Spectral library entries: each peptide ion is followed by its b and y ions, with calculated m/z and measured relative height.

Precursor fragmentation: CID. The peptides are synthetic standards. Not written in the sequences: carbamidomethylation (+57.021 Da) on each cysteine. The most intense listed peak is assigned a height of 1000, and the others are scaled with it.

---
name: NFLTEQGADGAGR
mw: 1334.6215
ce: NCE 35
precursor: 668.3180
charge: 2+
mzs: [232.140, 262.119, 303.178, 360.199, 375.203, 430.696, 475.226, 476.250, 537.762, 546.263, 603.284, 605.293, 611.297, 731.343, 733.352, 790.373, 860.386, 861.410, 961.433, 976.437, 1033.458, 1074.517, 1104.496, 1161.517]
intensities: [118, 171, 26, 184, 434, 26, 224, 237, 197, 158, 645, 158, 145, 382, 211, 79, 447, 211, 1000, 158, 39, 540, 171, 53]
label: ["y_2", "b_2", "y_3", "y_4", "b_3", "y_9 2+", "y_5", "b_4", "y_11 2+", "y_6", "y_7", "b_5", "y_12 2+", "y_8", "b_6", "b_7", "y_9", "b_8", "y_10", "b_9", "b_10", "y_11", "b_11", "b_12"]

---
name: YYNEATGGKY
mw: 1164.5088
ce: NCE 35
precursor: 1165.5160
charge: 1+
mzs: [367.198, 424.219, 441.177, 525.267, 570.219, 596.304, 641.257, 725.346, 742.304, 799.326, 839.389, 856.347, 984.442, 1002.453]
intensities: [20, 120, 30, 460, 60, 530, 200, 350, 230, 200, 810, 390, 1000, 490]
label: ["y_3", "y_4", "b_3", "y_5", "b_4", "y_6", "b_5", "y_7", "b_6", "b_7", "y_8", "b_8", "b_9", "y_9"]

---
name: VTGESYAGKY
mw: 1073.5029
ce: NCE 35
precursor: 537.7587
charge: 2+
mzs: [182.081, 201.123, 258.145, 310.176, 367.198, 387.187, 409.190, 438.235, 447.222, 474.219, 488.225, 601.298, 637.283, 688.330, 708.320, 765.341, 817.373, 874.394, 893.436, 975.442]
intensities: [100, 200, 10, 40, 170, 120, 20, 210, 80, 70, 150, 150, 130, 270, 150, 60, 60, 1000, 310, 180]
label: ["y_1", "b_2", "b_3", "y_2", "y_3", "b_4", "y_7 2+", "y_4", "b_9 2+", "b_5", "y_9 2+", "y_5", "b_6", "y_6", "b_7", "b_8", "y_7", "y_8", "b_9", "y_9"]

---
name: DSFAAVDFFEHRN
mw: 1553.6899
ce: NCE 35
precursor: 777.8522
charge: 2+
mzs: [289.162, 350.135, 421.172, 425.204, 426.221, 482.717, 492.209, 532.251, 555.263, 567.770, 591.277, 603.289, 676.823, 702.332, 706.304, 711.826, 720.339, 849.400, 853.373, 964.427, 1000.441, 1063.496, 1129.484, 1134.533, 1205.570, 1266.543]
intensities: [60, 80, 130, 10, 240, 30, 240, 60, 200, 160, 130, 220, 200, 300, 60, 420, 270, 650, 50, 1000, 40, 540, 40, 360, 120, 110]
label: ["y_2", "b_3", "b_4", "y_6 2+", "y_3", "y_7 2+", "b_5", "y_8 2+", "y_4", "y_9 2+", "b_6", "y_10 2+", "y_11 2+", "y_5", "b_7", "b_12 2+", "y_12 2+", "y_6", "b_8", "y_7", "b_9", "y_8", "b_10", "y_9", "y_10", "b_11"]

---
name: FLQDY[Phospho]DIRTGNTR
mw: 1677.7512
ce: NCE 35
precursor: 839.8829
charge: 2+
mzs: [261.160, 276.167, 352.694, 389.218, 390.210, 409.236, 447.231, 466.749, 504.245, 548.279, 566.247, 588.264, 616.771, 645.282, 645.777, 702.303, 704.380, 709.807, 747.275, 752.827, 766.349, 817.464, 862.302, 932.491, 975.386, 1131.487, 1175.521, 1232.535, 1290.547, 1403.599, 1418.606, 1504.647]
intensities: [20, 30, 30, 50, 40, 340, 120, 50, 100, 420, 20, 670, 30, 20, 140, 250, 180, 60, 90, 30, 250, 1000, 330, 80, 60, 290, 250, 50, 130, 70, 40, 40]
label: ["b_2", "y_2", "y_6 2+", "b_3", "y_3", "y_7 2+", "y_4", "y_8 2+", "b_4", "y_5", "b_8 2+", "y_9 2+", "b_9 2+", "b_10 2+", "y_10 2+", "b_11 2+", "y_6", "y_11 2+", "b_5", "b_12 2+", "y_12 2+", "y_7", "b_6", "y_8", "b_7", "b_8", "y_9", "b_9", "y_10", "b_11", "y_11", "b_12"]

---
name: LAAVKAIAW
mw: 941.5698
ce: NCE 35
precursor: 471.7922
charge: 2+
mzs: [185.128, 205.097, 242.168, 256.166, 276.134, 355.234, 369.747, 379.732, 389.218, 415.250, 460.255, 483.329, 554.366, 588.350, 667.450, 687.419, 738.487, 758.456, 829.493]
intensities: [360, 530, 10, 150, 350, 150, 30, 70, 20, 30, 70, 30, 50, 290, 440, 200, 950, 1000, 100]
label: ["b_2", "y_1", "b_5 2+", "b_3", "y_2", "b_4", "b_8 2+", "y_7 2+", "y_3", "y_8 2+", "y_4", "b_5", "b_6", "y_5", "b_7", "y_6", "b_8", "y_7", "y_8"]

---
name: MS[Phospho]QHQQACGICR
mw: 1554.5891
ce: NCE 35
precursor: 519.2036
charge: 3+
mzs: [175.119, 253.131, 299.046, 333.147, 335.150, 346.615, 368.665, 410.644, 427.105, 432.694, 446.163, 448.234, 496.724, 505.255, 554.689, 564.164, 565.253, 611.231, 629.282, 665.286, 691.246, 692.222, 712.782, 736.323, 820.281, 864.381, 891.318, 992.440]
intensities: [60, 20, 60, 270, 230, 120, 180, 170, 70, 270, 210, 180, 250, 1000, 50, 90, 170, 40, 110, 990, 60, 90, 760, 340, 70, 40, 70, 10]
label: ["y_1", "y_4 2+", "b_2", "y_5 2+", "y_2", "b_5 2+", "y_6 2+", "b_6 2+", "b_3", "y_7 2+", "b_7 2+", "y_3", "y_8 2+", "y_4", "b_9 2+", "b_4", "y_9 2+", "b_10 2+", "y_10 2+", "y_5", "b_11 2+", "b_5", "y_11 2+", "y_6", "b_6", "y_7", "b_7", "y_8"]

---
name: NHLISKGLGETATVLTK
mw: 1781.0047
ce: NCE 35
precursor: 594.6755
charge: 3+
mzs: [230.660, 248.160, 252.109, 347.206, 361.245, 365.193, 367.226, 375.716, 431.748, 432.259, 460.313, 478.277, 516.800, 525.291, 545.311, 561.361, 575.814, 609.359, 611.333, 632.398, 652.875, 661.857, 693.404, 709.417, 711.391, 733.445, 750.426, 767.933, 818.457, 834.488, 862.488, 863.510, 919.509, 920.531, 1032.594, 1049.574, 1089.615]
intensities: [12, 85, 73, 73, 195, 73, 49, 37, 37, 561, 220, 61, 585, 232, 49, 305, 768, 12, 73, 427, 134, 98, 220, 256, 134, 756, 159, 244, 110, 98, 305, 244, 1000, 476, 49, 12, 98]
label: ["y_4 2+", "y_2", "b_2", "b_6 2+", "y_3", "b_3", "y_7 2+", "b_7 2+", "y_8 2+", "b_8 2+", "y_4", "b_4", "y_10 2+", "b_10 2+", "y_11 2+", "y_5", "b_11 2+", "y_12 2+", "b_12 2+", "y_6", "y_13 2+", "b_13 2+", "b_6", "y_14 2+", "b_14 2+", "y_7", "b_7", "b_15 2+", "b_16 2+", "y_16 2+", "y_8", "b_8", "y_9", "b_9", "y_10", "b_10", "y_11"]

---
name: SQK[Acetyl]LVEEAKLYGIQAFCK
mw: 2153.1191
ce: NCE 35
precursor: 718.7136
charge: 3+
mzs: [216.098, 307.143, 327.157, 383.699, 386.203, 412.210, 428.724, 454.212, 464.243, 493.742, 499.287, 525.249, 528.290, 550.284, 584.832, 598.356, 614.331, 649.850, 653.308, 666.364, 694.875, 727.398, 751.417, 766.392, 778.893, 815.446, 823.413, 828.427, 850.965, 856.441, 884.969, 924.499, 927.478, 970.021, 986.476, 1004.514, 1055.573, 1099.560, 1168.657, 1331.721]
intensities: [30, 20, 20, 20, 130, 10, 10, 50, 10, 40, 60, 70, 20, 20, 50, 70, 50, 120, 120, 70, 60, 20, 30, 50, 180, 30, 260, 310, 60, 40, 560, 40, 70, 1000, 160, 60, 30, 60, 40, 10]
label: ["b_2", "y_2", "y_5 2+", "y_6 2+", "b_3", "y_7 2+", "b_7 2+", "y_3", "b_8 2+", "y_8 2+", "b_4", "y_4", "b_9 2+", "y_9 2+", "b_10 2+", "b_5", "y_10 2+", "y_11 2+", "y_5", "b_11 2+", "b_12 2+", "b_6", "b_13 2+", "y_6", "y_13 2+", "b_14 2+", "y_7", "y_14 2+", "b_15 2+", "b_7", "y_15 2+", "b_16 2+", "b_8", "y_16 2+", "y_8", "b_17 2+", "b_9", "y_9", "b_10", "b_11"]

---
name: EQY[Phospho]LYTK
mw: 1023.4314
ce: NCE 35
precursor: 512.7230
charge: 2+
mzs: [147.113, 248.160, 258.108, 411.224, 448.202, 501.138, 524.308, 767.338, 878.333]
intensities: [30, 410, 30, 1000, 20, 10, 140, 350, 30]
label: ["y_1", "y_2", "b_2", "y_3", "y_6 2+", "b_3", "y_4", "y_5", "b_6"]

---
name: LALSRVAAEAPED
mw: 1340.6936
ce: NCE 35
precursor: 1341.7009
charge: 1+
mzs: [541.346, 640.414, 711.451, 782.488, 911.531, 957.464, 982.568, 1044.496, 1079.621, 1157.580, 1208.663, 1228.617]
intensities: [110, 40, 60, 170, 1000, 40, 250, 90, 40, 110, 880, 50]
label: ["b_5", "b_6", "b_7", "b_8", "b_9", "y_9", "b_10", "y_10", "b_11", "y_11", "b_12", "y_12"]